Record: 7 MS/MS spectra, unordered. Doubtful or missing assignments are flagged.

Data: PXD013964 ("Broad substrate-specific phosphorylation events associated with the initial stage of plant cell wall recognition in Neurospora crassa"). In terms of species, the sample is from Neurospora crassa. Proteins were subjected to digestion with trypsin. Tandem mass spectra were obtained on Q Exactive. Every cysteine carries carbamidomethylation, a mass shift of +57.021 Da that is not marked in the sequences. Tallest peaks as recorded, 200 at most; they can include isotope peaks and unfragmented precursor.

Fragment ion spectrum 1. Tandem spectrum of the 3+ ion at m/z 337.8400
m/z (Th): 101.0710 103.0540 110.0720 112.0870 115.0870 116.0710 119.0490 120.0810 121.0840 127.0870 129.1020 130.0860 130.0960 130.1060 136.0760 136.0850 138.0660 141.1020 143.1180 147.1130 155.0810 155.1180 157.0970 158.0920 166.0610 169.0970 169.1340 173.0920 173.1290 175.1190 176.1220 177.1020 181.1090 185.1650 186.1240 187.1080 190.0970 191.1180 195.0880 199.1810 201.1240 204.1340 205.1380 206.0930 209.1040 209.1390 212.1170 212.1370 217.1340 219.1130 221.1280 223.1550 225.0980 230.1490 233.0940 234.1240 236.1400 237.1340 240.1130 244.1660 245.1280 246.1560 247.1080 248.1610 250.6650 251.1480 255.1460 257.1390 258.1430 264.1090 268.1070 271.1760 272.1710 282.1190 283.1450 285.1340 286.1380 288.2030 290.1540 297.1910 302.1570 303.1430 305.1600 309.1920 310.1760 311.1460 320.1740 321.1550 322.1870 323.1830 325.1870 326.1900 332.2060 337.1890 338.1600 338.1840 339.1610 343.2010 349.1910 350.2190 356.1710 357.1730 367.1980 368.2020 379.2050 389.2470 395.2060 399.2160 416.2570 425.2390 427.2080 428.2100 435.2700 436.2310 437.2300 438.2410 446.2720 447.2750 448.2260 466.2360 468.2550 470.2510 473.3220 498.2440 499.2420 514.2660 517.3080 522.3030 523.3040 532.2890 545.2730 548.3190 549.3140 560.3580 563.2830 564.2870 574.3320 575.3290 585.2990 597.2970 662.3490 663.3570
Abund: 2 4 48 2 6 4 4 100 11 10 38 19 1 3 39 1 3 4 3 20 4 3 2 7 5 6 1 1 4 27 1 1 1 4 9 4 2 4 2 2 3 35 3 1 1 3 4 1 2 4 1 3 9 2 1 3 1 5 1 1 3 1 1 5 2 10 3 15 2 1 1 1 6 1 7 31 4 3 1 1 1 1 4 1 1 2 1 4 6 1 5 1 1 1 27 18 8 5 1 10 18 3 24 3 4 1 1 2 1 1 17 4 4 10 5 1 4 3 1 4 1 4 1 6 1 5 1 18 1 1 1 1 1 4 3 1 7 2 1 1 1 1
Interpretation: HFAAAFYGK
Match confidence: secure, 99%
Monoisotopic mass: 1010.4974 Da | Bond coverage: 7 of 8 | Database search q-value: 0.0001 | Protein: phenylalanine--tRNA ligase (NCU08888, Q1K6A2) | Species: Neurospora crassa | Stretches of unproven order: H1-F2
Fragment matches: immonium H (110.07), immonium F (120.08), immonium F iso1 (121.08), y1-H2O (129.10), y1-NH3 (130.09), y1-H2O iso1 (130.11), immonium Y (136.08), y1 (147.11), y2-H2O (186.12), y2-NH3 (187.11), internal FA-CO (191.12), y2 (204.13), y2 iso1 (205.14), internal FA (219.11), a2 (257.14), a2 iso1 (258.14), b2 (285.13), b2 iso1 (286.14), b3 (356.17), b3 iso1 (357.17), y3 (367.20), y3 iso1 (368.20), a4 (399.22), b4 (427.21), b4 iso1 (428.21), a5 (470.25), b5 (498.24), y4 (514.27), y5 (585.30)

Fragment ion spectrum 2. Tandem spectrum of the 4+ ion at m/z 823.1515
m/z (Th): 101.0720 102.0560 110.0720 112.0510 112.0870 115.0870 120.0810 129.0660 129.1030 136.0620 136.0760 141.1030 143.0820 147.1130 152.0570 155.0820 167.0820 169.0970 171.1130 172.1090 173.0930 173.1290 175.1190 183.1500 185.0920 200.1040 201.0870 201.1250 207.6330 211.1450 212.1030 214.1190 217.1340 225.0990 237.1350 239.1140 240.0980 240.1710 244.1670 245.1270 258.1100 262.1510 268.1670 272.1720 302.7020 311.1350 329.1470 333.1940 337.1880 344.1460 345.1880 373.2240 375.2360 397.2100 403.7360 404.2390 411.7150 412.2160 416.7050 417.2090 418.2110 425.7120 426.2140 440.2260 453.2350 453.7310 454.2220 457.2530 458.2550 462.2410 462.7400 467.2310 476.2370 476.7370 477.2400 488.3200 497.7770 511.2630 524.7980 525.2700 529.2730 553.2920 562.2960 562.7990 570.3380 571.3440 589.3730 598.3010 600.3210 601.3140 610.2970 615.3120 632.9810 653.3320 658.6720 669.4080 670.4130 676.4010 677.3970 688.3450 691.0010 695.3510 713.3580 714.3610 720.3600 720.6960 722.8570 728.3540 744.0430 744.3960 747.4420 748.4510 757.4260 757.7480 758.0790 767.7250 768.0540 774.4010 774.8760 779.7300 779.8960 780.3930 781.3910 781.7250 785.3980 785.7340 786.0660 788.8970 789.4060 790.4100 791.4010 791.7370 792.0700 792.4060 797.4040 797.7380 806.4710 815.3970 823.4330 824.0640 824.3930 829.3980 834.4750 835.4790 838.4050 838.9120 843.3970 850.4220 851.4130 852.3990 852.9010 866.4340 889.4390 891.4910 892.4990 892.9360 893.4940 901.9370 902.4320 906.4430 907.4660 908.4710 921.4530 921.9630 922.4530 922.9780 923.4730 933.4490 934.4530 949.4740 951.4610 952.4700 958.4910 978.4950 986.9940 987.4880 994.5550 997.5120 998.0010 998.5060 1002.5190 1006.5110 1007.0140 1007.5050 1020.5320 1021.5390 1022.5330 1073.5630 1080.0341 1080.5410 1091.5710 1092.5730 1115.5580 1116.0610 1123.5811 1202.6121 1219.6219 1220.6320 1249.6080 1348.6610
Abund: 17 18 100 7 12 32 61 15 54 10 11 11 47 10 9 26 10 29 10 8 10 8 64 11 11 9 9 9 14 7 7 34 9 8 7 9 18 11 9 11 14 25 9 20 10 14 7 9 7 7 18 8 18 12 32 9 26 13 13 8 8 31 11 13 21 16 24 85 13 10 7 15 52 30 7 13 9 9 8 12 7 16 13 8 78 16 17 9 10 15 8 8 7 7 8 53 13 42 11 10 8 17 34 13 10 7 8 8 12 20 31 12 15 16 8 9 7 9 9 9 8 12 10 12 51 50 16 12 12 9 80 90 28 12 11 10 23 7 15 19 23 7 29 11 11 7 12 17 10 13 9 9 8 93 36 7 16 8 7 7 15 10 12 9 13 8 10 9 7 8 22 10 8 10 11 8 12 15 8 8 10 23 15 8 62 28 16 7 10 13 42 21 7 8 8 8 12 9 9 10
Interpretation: TSRPSPSHTPFKS[Phospho]PSPGIEQAEGSASTLLSR
Match confidence: favoured, 70%
Other contenders: TSRPSPSHTPFKSPS[Phospho]PGIEQAEGSASTLLSR (outside chance, 25%)
The doubt is over which residue is modified.
Protein: RNA binding protein Jsn1 (NCU06199, Q7SBC4) | Species: Neurospora crassa
Fragment matches (best match): immonium Q (101.07), immonium E (102.06), immonium H (110.07), immonium R-NH3 (112.09), immonium F (120.08), y1 (175.12), internal AEG-H2O (240.10), y2-NH3 (245.13), internal AEG (258.11), y2 (262.15), internal PGI (268.17), internal EQA-H2O (311.14), internal EQA (329.15), b3 (345.19), internal PFK (373.22), y3 (375.24), internal PGIE (397.21), b8-H2O++ (416.71), b8-H2O++ iso1 (417.21), b8++ (425.71), b8++ iso1 (426.21), b9-H2O++ (467.23), b9++ (476.24), b9++ iso1 (476.74), b9++ iso2 (477.24), y4 (488.32), b5-H2O (511.26), internal PGIEQ (525.27), b5 (529.27), y5 (589.37), b11++ (598.30), y12-H2O++ (601.31), b12-H2O++ (653.33), y6 (676.40), b19+++ (691.00), b7-H2O (695.35), b7 (713.36), b7 iso1 (714.36), y7 (747.44), y7 iso1 (748.45), b15-H3PO4++ (788.90), y8 (834.48), y8 iso1 (835.48), b8 (850.42), y9 (891.49), y9 iso1 (892.50), a9 (923.47), b9-H2O (933.45), b9-H2O iso1 (934.45), b9 (951.46), b9 iso1 (952.47), b19-H3PO4++ (986.99), b19-H3PO4++ iso1 (987.49), y10-H2O (1002.52), y10 (1020.53), y10 iso1 (1021.54), y11-H2O (1073.56), y11 (1091.57), y11 iso1 (1092.57), y12-NH3 (1202.61), y12 (1219.62), y12 iso1 (1220.63), y13 (1348.66)

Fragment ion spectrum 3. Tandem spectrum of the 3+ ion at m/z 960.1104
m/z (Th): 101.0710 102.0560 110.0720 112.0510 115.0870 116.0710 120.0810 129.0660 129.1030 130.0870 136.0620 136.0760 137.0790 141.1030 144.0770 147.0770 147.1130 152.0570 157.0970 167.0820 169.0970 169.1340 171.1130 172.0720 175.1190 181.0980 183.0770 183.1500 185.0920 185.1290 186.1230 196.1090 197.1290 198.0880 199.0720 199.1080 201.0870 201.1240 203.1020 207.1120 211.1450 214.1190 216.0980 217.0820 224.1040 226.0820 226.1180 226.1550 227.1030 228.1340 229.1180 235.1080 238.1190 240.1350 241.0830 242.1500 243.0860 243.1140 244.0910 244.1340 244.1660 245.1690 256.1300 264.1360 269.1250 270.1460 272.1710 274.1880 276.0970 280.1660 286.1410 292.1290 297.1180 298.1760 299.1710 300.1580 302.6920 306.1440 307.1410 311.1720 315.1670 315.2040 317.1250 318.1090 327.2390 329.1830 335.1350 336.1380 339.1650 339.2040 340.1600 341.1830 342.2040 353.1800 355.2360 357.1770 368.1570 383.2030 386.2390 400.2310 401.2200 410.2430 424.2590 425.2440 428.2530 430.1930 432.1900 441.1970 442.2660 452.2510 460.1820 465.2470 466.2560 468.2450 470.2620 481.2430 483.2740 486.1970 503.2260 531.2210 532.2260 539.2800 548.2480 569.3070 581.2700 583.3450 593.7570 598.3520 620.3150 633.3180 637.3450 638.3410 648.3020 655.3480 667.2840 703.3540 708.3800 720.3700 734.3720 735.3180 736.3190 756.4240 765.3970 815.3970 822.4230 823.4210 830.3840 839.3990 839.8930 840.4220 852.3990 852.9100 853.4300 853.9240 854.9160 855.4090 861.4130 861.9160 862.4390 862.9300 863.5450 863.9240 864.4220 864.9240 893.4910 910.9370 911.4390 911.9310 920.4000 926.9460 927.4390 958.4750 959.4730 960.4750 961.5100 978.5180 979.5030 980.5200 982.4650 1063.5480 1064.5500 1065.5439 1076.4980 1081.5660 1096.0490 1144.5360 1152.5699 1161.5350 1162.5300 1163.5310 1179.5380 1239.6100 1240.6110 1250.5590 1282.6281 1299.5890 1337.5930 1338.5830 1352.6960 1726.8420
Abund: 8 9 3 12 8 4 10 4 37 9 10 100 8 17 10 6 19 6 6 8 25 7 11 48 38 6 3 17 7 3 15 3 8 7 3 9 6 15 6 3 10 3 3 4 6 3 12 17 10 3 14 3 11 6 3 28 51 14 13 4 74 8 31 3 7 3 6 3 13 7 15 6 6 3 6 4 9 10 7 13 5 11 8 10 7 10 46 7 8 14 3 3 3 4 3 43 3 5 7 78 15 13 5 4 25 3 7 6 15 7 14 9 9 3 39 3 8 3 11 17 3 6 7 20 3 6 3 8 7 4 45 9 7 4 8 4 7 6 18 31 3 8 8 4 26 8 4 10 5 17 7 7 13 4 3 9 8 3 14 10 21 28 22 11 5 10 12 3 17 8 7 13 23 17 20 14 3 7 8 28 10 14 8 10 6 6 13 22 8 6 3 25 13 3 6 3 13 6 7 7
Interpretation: NGYPASPIQGS[Phospho]PPSYSSQSHSAGLPSPK
Match confidence: probable, 85%
Other contenders: other (outside chance, 15%)
Monoisotopic mass: 2877.2971 Da | Bond coverage: 13 of 27 | Protein: Zn(2)-C6 fungal-type domain-containing protein (NCU04663, Q7S3B2) | Species: Neurospora crassa | Stretches of unproven order: N1-G2, S6-S11, P13-Q18, S21-A22, G23-L24, P25-S26
Fragment matches: immonium Q (101.07), immonium H (110.07), y1-H2O (129.10), y1-NH3 (130.09), immonium Y (136.08), immonium Y iso1 (137.08), a2 (144.08), y1 (147.11), y3-H2O++ (157.10), b2 (172.07), internal SAG-H2O (198.09), internal SAG (216.10), y2-H2O (226.16), internal PAS-H2O (238.12), internal AGL (242.15), y2 (244.17), y2 iso1 (245.17), internal PAS (256.13), internal SPI-H2O (280.17), internal SPI (298.18), internal IQG (299.17), a3 (307.14), b3-H2O (317.13), b3-NH3 (318.11), internal SAGL (329.18), b3 (335.14), b3 iso1 (336.14), internal PIQ (339.20), internal PASP (353.18), y4-H2O (410.24), y4 (428.25), b4 (432.19), b5-NH3 (486.20), b5 (503.23), y6 (598.35), y8 (756.42), y16++ (815.40), y17-H2O++ (854.92), y17-NH3++ (855.41), y17++ (863.92), y17++ iso1 (864.42), y17++ iso2 (864.92), y9 (893.49), y19-H3PO4++ (926.95), y10 (980.52), y22-H3PO4++ (1096.05), y23-H2O++ (1179.54), y17 (1726.84)

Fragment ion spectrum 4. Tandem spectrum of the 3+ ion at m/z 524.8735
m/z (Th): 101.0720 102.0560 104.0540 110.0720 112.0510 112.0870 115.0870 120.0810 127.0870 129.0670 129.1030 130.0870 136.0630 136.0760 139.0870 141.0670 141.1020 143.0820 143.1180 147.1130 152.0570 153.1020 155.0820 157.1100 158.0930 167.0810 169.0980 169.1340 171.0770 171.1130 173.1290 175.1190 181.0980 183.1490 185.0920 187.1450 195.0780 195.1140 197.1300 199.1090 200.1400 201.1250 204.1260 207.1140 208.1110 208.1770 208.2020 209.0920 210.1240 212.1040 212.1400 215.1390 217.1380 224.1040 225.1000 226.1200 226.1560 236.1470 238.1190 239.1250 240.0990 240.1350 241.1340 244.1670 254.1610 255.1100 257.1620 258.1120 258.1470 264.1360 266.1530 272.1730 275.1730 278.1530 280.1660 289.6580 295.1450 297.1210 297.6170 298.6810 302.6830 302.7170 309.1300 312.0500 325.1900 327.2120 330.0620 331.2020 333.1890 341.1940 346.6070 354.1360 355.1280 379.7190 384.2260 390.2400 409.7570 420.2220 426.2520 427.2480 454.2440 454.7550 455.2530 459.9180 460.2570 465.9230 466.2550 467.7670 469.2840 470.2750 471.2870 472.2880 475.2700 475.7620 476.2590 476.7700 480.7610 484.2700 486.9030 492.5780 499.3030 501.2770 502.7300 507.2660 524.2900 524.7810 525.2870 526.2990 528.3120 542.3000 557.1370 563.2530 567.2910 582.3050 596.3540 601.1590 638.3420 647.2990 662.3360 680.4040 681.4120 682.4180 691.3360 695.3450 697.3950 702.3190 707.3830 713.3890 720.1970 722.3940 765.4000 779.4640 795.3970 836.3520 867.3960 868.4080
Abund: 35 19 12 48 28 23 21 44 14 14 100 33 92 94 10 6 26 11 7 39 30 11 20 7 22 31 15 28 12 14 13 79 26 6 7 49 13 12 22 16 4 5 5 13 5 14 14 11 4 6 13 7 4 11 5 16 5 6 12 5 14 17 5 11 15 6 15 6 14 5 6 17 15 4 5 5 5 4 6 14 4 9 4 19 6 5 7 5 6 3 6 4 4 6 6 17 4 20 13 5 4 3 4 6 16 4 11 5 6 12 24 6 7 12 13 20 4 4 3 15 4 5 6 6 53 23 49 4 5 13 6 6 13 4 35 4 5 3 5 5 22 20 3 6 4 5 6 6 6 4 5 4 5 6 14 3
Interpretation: AGS[Phospho]EGSHGDGAFSTGR
Match confidence: favoured, 70%
Other contenders: AGSEGS[Phospho]HGDGAFSTGR (outside chance, 25%)
The doubt is over which residue is modified.
Protein: Uncharacterized protein (NCU07503, Q7SG39) | Species: Neurospora crassa
Fragment matches (best match): a2 (101.07), immonium E (102.06), immonium H (110.07), immonium R-NH3 (112.09), immonium F (120.08), b2 (129.07), y1-H2O (157.11), y1-NH3 (158.09), y1 (175.12), y3 (333.19), y4 (420.22), y10++ (502.73), y5 (567.29), y7 (695.35), y9 (867.40)

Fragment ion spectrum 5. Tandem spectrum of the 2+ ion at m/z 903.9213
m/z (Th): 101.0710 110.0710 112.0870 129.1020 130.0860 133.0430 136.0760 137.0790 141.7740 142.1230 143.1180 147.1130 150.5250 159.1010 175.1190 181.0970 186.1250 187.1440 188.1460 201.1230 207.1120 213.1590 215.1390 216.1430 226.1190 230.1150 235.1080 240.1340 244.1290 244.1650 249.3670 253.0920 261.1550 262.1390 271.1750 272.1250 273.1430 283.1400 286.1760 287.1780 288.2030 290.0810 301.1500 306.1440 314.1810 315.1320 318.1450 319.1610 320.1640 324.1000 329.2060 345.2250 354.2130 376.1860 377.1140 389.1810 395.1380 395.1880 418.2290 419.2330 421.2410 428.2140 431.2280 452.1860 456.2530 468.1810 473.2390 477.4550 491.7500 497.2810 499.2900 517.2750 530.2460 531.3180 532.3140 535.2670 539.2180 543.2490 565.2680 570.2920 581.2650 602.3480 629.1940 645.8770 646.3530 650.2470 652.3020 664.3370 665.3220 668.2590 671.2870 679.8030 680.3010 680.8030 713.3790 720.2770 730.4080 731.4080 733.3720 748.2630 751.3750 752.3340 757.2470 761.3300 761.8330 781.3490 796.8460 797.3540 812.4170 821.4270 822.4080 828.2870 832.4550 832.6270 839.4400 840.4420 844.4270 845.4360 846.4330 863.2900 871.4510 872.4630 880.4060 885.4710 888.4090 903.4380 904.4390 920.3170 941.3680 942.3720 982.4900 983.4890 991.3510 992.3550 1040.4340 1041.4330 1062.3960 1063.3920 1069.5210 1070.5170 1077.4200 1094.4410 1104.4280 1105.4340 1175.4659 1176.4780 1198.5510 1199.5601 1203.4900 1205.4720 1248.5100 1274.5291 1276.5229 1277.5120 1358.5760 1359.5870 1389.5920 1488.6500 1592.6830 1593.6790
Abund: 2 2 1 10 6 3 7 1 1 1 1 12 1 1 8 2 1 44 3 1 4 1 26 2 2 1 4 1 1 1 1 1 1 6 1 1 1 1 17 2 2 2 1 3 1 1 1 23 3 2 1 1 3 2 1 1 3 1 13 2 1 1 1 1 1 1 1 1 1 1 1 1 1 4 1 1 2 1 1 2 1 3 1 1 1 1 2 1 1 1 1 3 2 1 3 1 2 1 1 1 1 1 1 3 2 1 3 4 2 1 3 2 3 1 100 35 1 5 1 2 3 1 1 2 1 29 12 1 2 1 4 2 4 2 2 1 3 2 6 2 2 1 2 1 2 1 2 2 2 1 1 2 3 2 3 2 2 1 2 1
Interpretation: TIAYCESHDQALVGDK
Match confidence: secure, 99%
Monoisotopic mass: 1805.8254 Da | Bond coverage: 14 of 15 | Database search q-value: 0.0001 | Protein: 1,4-alpha-glucan-branching enzyme (NCU05429, V5IQZ6) | Species: Neurospora crassa | Stretches of unproven order: T1-I2
Fragment matches: immonium Q (101.07), immonium H (110.07), y1-H2O (129.10), y1-NH3 (130.09), immonium C(cam) (133.04), immonium Y (136.08), immonium Y iso1 (137.08), y1 (147.11), a2 (187.14), a2 iso1 (188.15), internal AY-CO (207.11), internal LV (213.16), b2 (215.14), b2 iso1 (216.14), internal AY (235.11), y2-H2O (244.13), internal HD (253.09), y2 (262.14), internal VGD (272.13), b3 (286.18), b3 iso1 (287.18), internal CE (290.08), y3-H2O (301.15), y3 (319.16), y3 iso1 (320.16), internal YC (324.10), internal CES (377.11), internal AYC (395.14), y4 (418.23), y4 iso1 (419.23), internal DQAL (428.21), b4-H2O (431.23), internal HDQA (452.19), internal SHDQ (468.18), y9++ (491.75), y5 (531.32), y10++ (535.27), b9++ (539.22), y6 (602.35), y12-NH3++ (671.29), y12++ (679.80), y12++ iso1 (680.30), y12++ iso2 (680.80), y7-NH3 (713.38), y7 (730.41), y7 iso1 (731.41), y13-H2O++ (752.33), y13++ (761.33), y13++ iso1 (761.83), y14++ (796.85), y14++ iso1 (797.35), y8 (845.44), y8 iso1 (846.43), y9 (982.49), y9 iso1 (983.49), y10 (1069.52), y10 iso1 (1070.52), b9 (1077.42), y11 (1198.55), y11 iso1 (1199.56), b10 (1205.47), b11 (1276.52), y12 (1358.58), y12 iso1 (1359.59), b12 (1389.59), y14 (1592.68), y14 iso1 (1593.68)

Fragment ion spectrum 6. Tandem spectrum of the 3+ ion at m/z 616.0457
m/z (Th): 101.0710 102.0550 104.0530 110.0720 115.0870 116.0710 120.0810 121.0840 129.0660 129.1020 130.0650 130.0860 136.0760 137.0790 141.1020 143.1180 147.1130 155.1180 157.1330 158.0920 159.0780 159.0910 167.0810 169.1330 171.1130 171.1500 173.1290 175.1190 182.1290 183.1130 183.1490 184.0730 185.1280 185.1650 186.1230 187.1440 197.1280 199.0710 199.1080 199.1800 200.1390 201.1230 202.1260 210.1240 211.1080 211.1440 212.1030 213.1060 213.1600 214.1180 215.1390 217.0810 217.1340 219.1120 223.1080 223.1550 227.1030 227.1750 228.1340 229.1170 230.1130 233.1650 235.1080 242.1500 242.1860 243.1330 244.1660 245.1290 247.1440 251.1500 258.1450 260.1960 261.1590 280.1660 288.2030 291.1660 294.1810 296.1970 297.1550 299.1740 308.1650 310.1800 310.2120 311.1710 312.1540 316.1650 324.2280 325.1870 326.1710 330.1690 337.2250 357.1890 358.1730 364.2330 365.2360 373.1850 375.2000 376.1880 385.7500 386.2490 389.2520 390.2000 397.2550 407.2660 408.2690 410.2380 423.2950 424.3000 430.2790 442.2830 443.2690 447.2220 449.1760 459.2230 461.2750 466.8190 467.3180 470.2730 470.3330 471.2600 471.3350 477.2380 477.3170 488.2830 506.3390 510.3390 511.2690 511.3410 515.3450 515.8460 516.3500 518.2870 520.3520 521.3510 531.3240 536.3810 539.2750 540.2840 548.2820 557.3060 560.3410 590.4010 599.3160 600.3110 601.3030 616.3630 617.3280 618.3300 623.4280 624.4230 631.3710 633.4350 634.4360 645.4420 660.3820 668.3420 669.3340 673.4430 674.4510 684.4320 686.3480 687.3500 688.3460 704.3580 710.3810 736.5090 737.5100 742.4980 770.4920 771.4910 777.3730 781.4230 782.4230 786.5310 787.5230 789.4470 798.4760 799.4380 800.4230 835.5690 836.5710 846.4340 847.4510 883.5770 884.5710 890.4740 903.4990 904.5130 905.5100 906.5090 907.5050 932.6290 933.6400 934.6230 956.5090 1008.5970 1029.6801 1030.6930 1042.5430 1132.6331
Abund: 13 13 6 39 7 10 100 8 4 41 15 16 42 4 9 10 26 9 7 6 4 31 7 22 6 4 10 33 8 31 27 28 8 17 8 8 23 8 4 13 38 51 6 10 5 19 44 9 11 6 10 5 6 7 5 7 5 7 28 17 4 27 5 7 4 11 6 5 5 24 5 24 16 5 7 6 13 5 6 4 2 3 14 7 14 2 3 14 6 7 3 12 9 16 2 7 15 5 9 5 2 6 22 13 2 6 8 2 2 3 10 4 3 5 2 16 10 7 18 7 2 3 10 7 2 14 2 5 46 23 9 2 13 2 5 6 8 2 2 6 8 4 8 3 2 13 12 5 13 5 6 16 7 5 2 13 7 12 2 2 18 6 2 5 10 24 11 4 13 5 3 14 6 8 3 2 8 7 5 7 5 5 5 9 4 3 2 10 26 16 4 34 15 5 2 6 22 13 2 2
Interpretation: QVFIESLPPVLILHLK
Match confidence: secure, 99%
Monoisotopic mass: 1845.1128 Da | Bond coverage: 13 of 15 | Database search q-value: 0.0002 | Protein: ubiquitinyl hydrolase 1 (NCU04333, Q7S728) | Species: Neurospora crassa | Stretches of unproven order: Q1-V2, E5-S6
Fragment matches: a1 (101.07), immonium E (102.06), immonium H (110.07), immonium F (120.08), immonium F iso1 (121.08), y1-H2O (129.10), y1-NH3 (130.09), y1 (147.11), a2 (200.14), b2-H2O (210.12), b2-NH3 (211.11), b2 (228.13), y2-H2O (242.19), y2 (260.20), internal PPV (294.18), internal PVL (310.21), b3-H2O (357.19), b3-NH3 (358.17), internal ILH (364.23), internal ILH iso1 (365.24), b3 (375.20), internal FIE (390.20), y3 (397.26), internal LPPV (407.27), internal LPPV iso1 (408.27), internal PVLI (423.30), internal PVLI iso1 (424.30), y8++ (466.82), y8++ iso1 (467.32), b4-H2O (470.27), b4-NH3 (471.26), internal LILH (477.32), b4 (488.28), y4 (510.34), y4 iso1 (511.34), y9++ (515.35), y9++ iso1 (515.85), y9++ iso2 (516.35), internal PPVLI (520.35), internal PPVLI iso1 (521.35), internal PVLIL (536.38), b5-H2O (599.32), b5-NH3 (600.31), y5 (623.43), internal PPVLIL (633.44), internal PPVLIL iso1 (634.44), internal PVLILH (673.44), internal PVLILH iso1 (674.45), b6-H2O (686.35), b6-H2O iso1 (687.35), b6 (704.36), y6 (736.51), y6 iso1 (737.51), b7-H2O (799.44), b7-NH3 (800.42), y7 (835.57), y7 iso1 (836.57), y8 (932.63), y8 iso1 (933.64), y9 (1029.68)

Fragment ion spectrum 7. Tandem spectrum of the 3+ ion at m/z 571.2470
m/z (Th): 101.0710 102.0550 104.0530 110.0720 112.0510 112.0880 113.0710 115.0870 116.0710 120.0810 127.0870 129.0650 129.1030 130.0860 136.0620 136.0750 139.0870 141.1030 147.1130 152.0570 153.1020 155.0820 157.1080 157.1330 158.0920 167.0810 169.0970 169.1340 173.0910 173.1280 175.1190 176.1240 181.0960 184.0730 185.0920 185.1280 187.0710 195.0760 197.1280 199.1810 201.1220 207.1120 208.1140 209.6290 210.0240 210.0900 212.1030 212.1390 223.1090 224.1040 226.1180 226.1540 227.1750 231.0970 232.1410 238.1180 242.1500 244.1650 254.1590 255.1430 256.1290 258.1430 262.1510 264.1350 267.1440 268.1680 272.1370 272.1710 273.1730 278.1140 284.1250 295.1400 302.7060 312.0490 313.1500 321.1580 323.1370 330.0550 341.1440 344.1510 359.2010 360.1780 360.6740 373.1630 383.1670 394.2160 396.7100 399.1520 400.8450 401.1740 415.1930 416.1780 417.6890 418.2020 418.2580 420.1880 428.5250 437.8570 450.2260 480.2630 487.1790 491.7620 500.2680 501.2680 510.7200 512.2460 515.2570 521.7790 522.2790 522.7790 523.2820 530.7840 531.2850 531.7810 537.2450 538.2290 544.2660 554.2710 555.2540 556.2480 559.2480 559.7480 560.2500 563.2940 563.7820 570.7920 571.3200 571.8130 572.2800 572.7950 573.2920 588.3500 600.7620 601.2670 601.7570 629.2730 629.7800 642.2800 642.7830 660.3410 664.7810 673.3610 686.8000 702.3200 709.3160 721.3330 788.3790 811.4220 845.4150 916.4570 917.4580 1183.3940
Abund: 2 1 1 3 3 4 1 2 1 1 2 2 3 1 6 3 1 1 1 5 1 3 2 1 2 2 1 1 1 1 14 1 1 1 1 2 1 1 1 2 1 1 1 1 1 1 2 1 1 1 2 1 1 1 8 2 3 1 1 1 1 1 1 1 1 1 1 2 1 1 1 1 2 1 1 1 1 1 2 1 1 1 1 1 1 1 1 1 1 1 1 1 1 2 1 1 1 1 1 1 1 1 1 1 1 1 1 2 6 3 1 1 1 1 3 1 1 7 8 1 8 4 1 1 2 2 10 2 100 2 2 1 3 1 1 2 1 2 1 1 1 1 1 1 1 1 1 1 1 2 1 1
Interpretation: GALATT[Phospho]PGEDADDSRR
Match confidence: probable, 95%
Monoisotopic mass: 1710.7210 Da | Bond coverage: 9 of 15 | Protein: adenosylmethionine decarboxylase (spe-2, Q1K889) | Species: Neurospora crassa | Stretches of unproven order: G1-A2, A4-T6, G8-E9, A11-D12, S14-R15
Fragment matches: a2 (101.07), immonium E (102.06), immonium R-NH3 (112.09), b2 (129.07), y1-H2O (157.11), y1-NH3 (158.09), y1 (175.12), y1 iso1 (176.12), y3++ (209.63), b3 (242.15), y4-H2O++ (258.14), y4++ (267.14), internal PGE (284.13), y6++ (360.18), internal PGED (399.15), y7++ (417.69), y3 (418.26), y9++ (510.72), y10++ (559.25), y10++ iso1 (559.75), y10++ iso2 (560.25), y11-H3PO4++ (600.76), y11-H3PO4++ iso1 (601.27), y13-H3PO4++ (686.80), y6-NH3 (702.32)